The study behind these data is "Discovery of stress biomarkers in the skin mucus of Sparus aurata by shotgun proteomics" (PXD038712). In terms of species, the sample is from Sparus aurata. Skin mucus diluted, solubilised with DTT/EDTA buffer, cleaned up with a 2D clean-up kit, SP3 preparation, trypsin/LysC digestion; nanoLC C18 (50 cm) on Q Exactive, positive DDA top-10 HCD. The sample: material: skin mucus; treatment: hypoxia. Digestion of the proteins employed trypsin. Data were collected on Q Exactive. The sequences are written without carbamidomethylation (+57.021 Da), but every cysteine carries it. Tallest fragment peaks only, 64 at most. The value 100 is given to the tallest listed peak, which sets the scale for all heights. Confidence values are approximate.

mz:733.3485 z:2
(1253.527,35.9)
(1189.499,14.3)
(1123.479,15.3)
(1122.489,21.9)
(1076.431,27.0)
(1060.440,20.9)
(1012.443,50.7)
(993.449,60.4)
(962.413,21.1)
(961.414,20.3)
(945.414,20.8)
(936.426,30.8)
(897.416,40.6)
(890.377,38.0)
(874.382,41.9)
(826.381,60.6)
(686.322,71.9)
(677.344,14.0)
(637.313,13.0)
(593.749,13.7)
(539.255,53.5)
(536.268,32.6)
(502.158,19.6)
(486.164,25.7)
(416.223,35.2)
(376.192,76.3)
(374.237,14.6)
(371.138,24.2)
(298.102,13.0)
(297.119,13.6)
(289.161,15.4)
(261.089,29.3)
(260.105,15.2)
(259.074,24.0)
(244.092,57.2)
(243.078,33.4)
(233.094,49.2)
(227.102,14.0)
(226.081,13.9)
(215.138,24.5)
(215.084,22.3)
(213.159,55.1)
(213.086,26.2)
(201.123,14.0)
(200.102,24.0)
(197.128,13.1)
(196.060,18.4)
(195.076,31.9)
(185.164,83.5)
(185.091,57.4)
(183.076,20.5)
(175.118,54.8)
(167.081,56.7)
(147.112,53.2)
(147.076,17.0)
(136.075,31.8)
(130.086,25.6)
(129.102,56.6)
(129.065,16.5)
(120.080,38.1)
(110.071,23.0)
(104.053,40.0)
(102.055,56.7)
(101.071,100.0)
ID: IVMEGPSDTPYEK
Reliability: almost certain, 99%
Next best: none close
Chemical formula: C64H100N14O23S; Protein: Uncharacterized LOC115589785 (LOC115589785, A0A671TPH1); Residues: 878-890; Precursor neutral mass: 1464.682 Da; Residues the ladder does not order: I1-V2, P6-D8, P10-E12
Peak identities:
(1253.527,35.9) <y11>
(1189.499,14.3) <unknown>
(1123.479,15.3) <unknown>
(1122.489,21.9) <y10>
(1076.431,27.0) <unknown>
(1060.440,20.9) <unknown>
(1012.443,50.7) <unknown>
(993.449,60.4) <y9>
(962.413,21.1) <unknown>
(961.414,20.3) <unknown>
(945.414,20.8) <unknown>
(936.426,30.8) <y8>
(897.416,40.6) <unknown>
(890.377,38.0) <unknown>
(874.382,41.9) <unknown>
(826.381,60.6) <unknown>
(686.322,71.9) <unknown>
(677.344,14.0) <unknown>
(637.313,13.0) <y5>
(593.749,13.7) <unknown>
(539.255,53.5) <unknown>
(536.268,32.6) <y4>
(502.158,19.6) <unknown>
(486.164,25.7) <unknown>
(416.223,35.2) <unknown>
(376.192,76.3) <unknown>
(374.237,14.6) <unknown>
(371.138,24.2) <unknown>
(298.102,13.0) <unknown>
(297.119,13.6) <unknown>
(289.161,15.4) <unknown>
(261.089,29.3) <unknown>
(260.105,15.2) <unknown>
(259.074,24.0) <unknown>
(244.092,57.2) <unknown>
(243.078,33.4) <unknown>
(233.094,49.2) <unknown>
(227.102,14.0) <unknown>
(226.081,13.9) <unknown>
(215.138,24.5) <unknown>
(215.084,22.3) <unknown>
(213.159,55.1) <b2>
(213.086,26.2) <unknown>
(201.123,14.0) <unknown>
(200.102,24.0) <unknown>
(197.128,13.1) <unknown>
(196.060,18.4) <unknown>
(195.076,31.9) <unknown>
(185.164,83.5) <a2>
(185.091,57.4) <unknown>
(183.076,20.5) <unknown>
(175.118,54.8) <unknown>
(167.081,56.7) <unknown>
(147.112,53.2) <y1>
(147.076,17.0) <unknown>
(136.075,31.8) <Imm-Y>
(130.086,25.6) <y1-NH3>
(129.102,56.6) <y1-H2O>
(129.065,16.5) <unknown>
(120.080,38.1) <unknown>
(110.071,23.0) <unknown>
(104.053,40.0) <Imm-M>
(102.055,56.7) <Imm-E>
(101.071,100.0) <unknown>
Probably co-isolated: EMQDAGM[+15.9949]FYSNR, charge 2, m/z 732.80; its peaks: 175.118 is y1, 261.089 is b2, 289.161 is y2, 376.192 is y3, 539.255 is y4, 686.322 is y5, 890.377 is y7, 961.414 is y8